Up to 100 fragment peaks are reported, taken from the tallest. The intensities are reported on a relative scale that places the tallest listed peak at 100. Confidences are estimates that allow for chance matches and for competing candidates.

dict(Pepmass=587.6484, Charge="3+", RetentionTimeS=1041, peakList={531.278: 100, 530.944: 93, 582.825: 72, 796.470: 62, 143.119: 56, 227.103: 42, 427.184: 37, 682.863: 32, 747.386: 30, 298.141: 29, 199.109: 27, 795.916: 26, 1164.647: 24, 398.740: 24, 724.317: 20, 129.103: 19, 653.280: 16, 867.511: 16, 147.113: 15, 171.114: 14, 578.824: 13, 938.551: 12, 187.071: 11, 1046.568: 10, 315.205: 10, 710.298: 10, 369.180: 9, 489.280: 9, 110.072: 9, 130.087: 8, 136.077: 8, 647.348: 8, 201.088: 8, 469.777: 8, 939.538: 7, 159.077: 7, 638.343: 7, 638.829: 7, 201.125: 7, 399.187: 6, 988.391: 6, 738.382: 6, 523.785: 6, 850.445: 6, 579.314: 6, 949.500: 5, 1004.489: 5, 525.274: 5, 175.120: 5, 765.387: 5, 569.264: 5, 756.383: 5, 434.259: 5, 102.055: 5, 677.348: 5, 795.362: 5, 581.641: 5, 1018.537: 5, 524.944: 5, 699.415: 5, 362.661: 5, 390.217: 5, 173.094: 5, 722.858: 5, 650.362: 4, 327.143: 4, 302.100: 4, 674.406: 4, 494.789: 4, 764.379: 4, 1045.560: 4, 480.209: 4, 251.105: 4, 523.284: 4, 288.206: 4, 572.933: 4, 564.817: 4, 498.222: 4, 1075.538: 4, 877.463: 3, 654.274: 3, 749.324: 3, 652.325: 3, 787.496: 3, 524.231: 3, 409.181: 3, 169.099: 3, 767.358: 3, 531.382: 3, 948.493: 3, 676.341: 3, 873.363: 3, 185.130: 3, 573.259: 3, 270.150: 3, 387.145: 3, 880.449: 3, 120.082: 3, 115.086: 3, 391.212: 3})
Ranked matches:
1. GLPEAEPEAAPERVPAK	0.99
Modifications: none
Theoretical neutral mass: 1759.9105 Da
Error: +7.3 ppm
Matched intensity: 66%
Bond coverage: 11 of 16
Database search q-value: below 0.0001
Protein: Peptidoglycan-binding protein (C3Y92_06160, A0A4P6HJ27)
Residues the ladder does not order: G1-L2, P7-E8, E12-V14, P15-A16
Assigned peaks: 102.055 (E immonium) | 129.103 (y_1-18) | 130.087 (y_1-17) | 143.119 (a_2) | 147.113 (y_1) | 171.114 (b_2) | 201.125 (y_2-17) | 298.141 (int PEA) | 315.205 (y_3) | 369.180 (int PEAA) | 398.740 (y_7(2+)) | 427.184 (int PEAE) | 434.259 (y_8(2+)) | 469.777 (y_9(2+)) | 530.944 (y_15(3+)) | 531.278 (y_15(3+) iso1) | 581.641 (parent-18(3+)) | 582.825 (y_11(2+)) | 638.343 (y_12-18(2+)) | 638.829 (y_12-17(2+)) | 647.348 (y_12(2+)) | 650.362 (int PERVPA) | 653.280 (int PEAEPE) | 676.341 (b_7-18) | 682.863 (y_13(2+)) | 699.415 (y_6) | 738.382 (y_14-18(2+)) | 747.386 (y_14(2+)) | 795.916 (y_15(2+)) | 796.470 (y_7) | 867.511 (y_8) | 938.551 (y_9) | 1164.647 (y_11)

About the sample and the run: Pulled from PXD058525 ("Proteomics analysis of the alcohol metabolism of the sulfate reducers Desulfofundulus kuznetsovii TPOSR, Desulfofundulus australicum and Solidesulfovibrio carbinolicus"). The sample: material: cells; genotype: wild type; treatment: electron donor: methanol; dose: 20 mM; medium: sulfate basal medium with cobalt and vitamin B12; time: mid-exponential phase. Proteins were proteolysed with trypsin. The mass spectrometer used was Orbitrap Exploris 480, with HCD as the fragmentation method.